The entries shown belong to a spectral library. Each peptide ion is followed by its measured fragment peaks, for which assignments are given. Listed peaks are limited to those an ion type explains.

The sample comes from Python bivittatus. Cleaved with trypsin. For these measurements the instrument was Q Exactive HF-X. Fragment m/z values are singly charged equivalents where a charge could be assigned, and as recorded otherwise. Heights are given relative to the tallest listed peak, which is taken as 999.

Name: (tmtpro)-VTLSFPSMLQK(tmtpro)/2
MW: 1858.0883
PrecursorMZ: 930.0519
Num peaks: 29
305.214 194 cleaved tag
376.288 186 a1+
404.283 517 b1+
451.320 391 y1+
505.331 274 b2+
562.352 74 y2-NH3+
579.379 234 y2+
590.420 61 a3+
600.404 62 b3-H2O+
618.415 246 b3+
687.436 128 b4-H2O+
692.463 201 y3+
705.447 415 b4+
823.503 92 y4+
824.521 131 a5+
834.505 270 b5-H2O+
852.519 261 b5+
910.536 57 y5+
1007.588 814 y6+
1036.601 87 b7+
1149.629 49 b8-H2O+
1154.657 190 y7+
1167.642 75 b8+
1241.689 206 y8+
1280.725 90 b9+
1354.773 60 y9+
1408.781 76 b10+
1455.820 172 y10+
1859.096 999 precursor+
Confidence in the match: confident

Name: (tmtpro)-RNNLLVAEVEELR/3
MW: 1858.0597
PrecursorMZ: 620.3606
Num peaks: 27
158.092 75 y1-NH3+
175.119 268 y1+
271.176 55 y2-NH3+
288.203 415 y2+
305.214 51 cleaved tag
417.245 82 y3+
645.357 125 y5+
672.374 149 b3-NH3+
689.401 61 b3+
774.399 74 y6+
774.490 130 a4+
785.458 79 b4-NH3+
802.485 100 b4+
845.436 256 y7+
887.573 95 a5+
915.569 182 b5+
944.505 220 y8+
1014.637 128 b6+
1057.590 145 y9+
1085.676 109 b7+
1186.723 51 a8+
1214.717 325 b8+
1313.785 101 b9+
1398.757 54 y12+
1442.827 164 b10+
1571.869 116 b11+
1859.067 999 precursor+
Confidence in the match: confident

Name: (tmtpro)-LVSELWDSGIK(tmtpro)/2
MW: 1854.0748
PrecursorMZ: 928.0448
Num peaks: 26
305.214 165 cleaved tag
390.303 138 a1+
418.298 438 b1+
451.320 432 y1+
517.367 283 b2+
564.404 80 y2+
604.399 108 b3+
621.426 131 y3+
705.447 43 a4+
708.458 390 y4+
715.431 43 b4-H2O+
733.442 290 b4+
823.485 180 y5+
846.526 303 b5+
1004.608 38 a6+
1009.564 201 y6+
1032.604 85 b6+
1122.648 95 y7+
1147.632 270 b7+
1234.665 61 b8+
1251.692 43 y8+
1291.686 93 b9+
1338.724 144 y9+
1404.770 85 b10+
1437.791 94 y10+
1855.083 999 precursor+
Confidence in the match: confident

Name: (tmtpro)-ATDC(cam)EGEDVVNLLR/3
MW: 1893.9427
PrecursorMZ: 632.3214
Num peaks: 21
175.119 551 y1+
187.071 256 internal-EG
214.119 128 internal-VN
288.203 300 y2+
302.098 166 internal-GED
305.215 258 cleaved tag
376.252 569 b1+
401.287 129 y3+
477.300 298 b2+
515.331 498 y4+
574.316 175 b3-H2O+
592.327 999 b3+
614.399 992 y5+
713.467 571 y6+
724.362 155 a4+
752.357 516 b4+
828.494 910 y7+
881.400 426 b5+
938.421 191 b6+
1014.559 674 y9+
1182.491 259 b8+
Confidence in the match: confident

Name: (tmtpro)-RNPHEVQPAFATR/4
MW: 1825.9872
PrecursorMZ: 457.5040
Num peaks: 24
110.072 303 imm H
120.081 234 imm F
141.102 83 internal-PA-CO
158.092 88 y1-NH3+
169.097 71 internal-PA
175.119 308 y1+
219.113 55 internal-AF
259.140 78 y2-NH3+
276.166 53 y2+
305.215 80 cleaved tag
347.204 188 y3+
494.272 535 y4+
565.310 190 y5+
662.362 393 y6+
675.331 86 y12-NH3++
781.475 248 a4+
809.470 366 b4+
910.518 263 a5+
921.485 67 b5-NH3+
938.512 999 b5+
1009.586 202 a6+
1037.581 470 b6+
1137.645 145 a7+
1165.640 438 b7+
Confidence in the match: confident

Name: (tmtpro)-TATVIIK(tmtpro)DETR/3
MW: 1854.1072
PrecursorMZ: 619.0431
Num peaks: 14
158.092 153 y1-NH3+
175.119 540 y1+
276.167 999 y2+
305.214 349 cleaved tag
405.209 832 y3+
406.262 246 b1+
477.299 173 b2+
560.338 151 b3-H2O+
578.347 340 b3+
677.415 466 b4+
790.497 304 b5+
952.538 190 y5+
1065.621 374 y6+
1178.705 264 y7+
Confidence in the match: confident